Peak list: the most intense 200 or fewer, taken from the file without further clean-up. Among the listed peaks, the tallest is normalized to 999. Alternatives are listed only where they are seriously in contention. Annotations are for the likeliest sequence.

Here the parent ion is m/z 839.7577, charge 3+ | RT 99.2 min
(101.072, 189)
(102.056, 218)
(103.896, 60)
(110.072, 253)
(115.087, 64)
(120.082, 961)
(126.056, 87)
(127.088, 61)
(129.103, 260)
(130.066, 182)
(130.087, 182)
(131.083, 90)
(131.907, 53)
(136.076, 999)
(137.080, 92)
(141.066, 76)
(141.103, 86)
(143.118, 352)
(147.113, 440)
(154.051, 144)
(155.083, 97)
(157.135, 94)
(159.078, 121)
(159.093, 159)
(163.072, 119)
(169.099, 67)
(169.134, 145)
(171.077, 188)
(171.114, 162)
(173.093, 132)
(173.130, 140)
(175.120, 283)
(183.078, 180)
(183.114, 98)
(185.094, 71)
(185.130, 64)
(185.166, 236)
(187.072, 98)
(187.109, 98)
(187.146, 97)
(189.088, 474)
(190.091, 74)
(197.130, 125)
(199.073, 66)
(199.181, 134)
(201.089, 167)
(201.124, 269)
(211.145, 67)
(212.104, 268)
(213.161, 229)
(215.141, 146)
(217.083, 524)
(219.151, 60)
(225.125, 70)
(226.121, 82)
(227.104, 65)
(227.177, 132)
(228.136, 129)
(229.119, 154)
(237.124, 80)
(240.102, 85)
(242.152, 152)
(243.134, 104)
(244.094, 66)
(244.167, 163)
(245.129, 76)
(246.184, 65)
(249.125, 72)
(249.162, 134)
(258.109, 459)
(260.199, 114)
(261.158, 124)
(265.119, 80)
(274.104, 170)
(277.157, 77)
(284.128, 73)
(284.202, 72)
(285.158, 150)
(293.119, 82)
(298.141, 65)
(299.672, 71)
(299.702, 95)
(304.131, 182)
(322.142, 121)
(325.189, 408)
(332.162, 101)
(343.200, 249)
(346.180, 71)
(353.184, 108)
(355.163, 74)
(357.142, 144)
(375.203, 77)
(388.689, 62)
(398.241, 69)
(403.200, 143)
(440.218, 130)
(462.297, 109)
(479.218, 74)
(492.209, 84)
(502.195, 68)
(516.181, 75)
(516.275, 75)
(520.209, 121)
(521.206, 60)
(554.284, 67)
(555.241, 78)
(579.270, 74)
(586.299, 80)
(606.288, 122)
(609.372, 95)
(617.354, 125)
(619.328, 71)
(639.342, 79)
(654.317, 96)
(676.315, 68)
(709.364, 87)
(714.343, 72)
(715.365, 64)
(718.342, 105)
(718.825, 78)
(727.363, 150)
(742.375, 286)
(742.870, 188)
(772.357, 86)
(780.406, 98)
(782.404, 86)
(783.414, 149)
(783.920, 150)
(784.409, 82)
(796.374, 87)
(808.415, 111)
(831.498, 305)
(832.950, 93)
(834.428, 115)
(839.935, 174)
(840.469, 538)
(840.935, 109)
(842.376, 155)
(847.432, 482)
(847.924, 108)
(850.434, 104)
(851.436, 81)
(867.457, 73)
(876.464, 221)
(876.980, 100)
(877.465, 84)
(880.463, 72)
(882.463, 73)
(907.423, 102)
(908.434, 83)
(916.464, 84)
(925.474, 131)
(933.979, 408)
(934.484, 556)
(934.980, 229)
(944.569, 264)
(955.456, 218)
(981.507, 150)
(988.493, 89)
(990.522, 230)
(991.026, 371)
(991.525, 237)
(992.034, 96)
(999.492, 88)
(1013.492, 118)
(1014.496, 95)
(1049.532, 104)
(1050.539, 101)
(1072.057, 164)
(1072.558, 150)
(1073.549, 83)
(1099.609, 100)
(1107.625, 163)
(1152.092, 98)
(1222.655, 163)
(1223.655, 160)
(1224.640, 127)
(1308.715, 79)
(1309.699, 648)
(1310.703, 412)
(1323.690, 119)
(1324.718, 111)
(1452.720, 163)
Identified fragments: y1 147.113; y2 260.199; y4 462.297; y5 609.372; y9 1099.609; y11 1323.690; y12 1452.720; y13^2+ 783.414; y14^2+ 832.950; y15^2+ 876.464; y16^2+ 933.979; y17^2+ 990.522; y18^2+ 1072.057; b2 217.083; b3 274.104; y1-H2O 129.103; y1-NH3 130.087; y15-H2O^2+ 867.457; y16-NH3^2+ 925.474; y17-H2O^2+ 981.507; b2-H2O 199.073; b4-H2O 357.142; b5-H2O 520.209; a2 189.088; int(GTY-H2O) 304.131; int(GTY) 322.142; int(YLN[Deamidated]S) 479.218; imm E 102.056; imm H 110.072; imm F 120.082; imm Y 136.076; imm Y M+1 137.080; a2 M+1 190.091; y13^2+ M+1 783.920; y16^2+ M+1 934.484; y16^2+ M+2 934.980; y17^2+ M+1 991.026; y17^2+ M+2 991.525; y17^2+ M+3 992.034; y18^2+ M+1 1072.558
Candidate sequences:
1. SEGTYLN[Deamidated]SVIESHTEFIFTTIK	99%
Monoisotopic mass: 2516.2323 Da
Mass error: +7.5 ppm
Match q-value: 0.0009
Protein: Isoleucine--tRNA ligase, cytoplasmic (IARS1, P41252)
Taxon: Homo sapiens
Precursor neutral mass: 2516.251 Da

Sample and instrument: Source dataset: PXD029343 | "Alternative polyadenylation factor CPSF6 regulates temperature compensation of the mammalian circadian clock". The origin of the sample is Homo sapiens. Sample details: strain: U-2 OS; material: cells. The enzyme used for digestion was trypsin. Peptides were fragmented with HCD and the spectra were recorded on Q Exactive HF.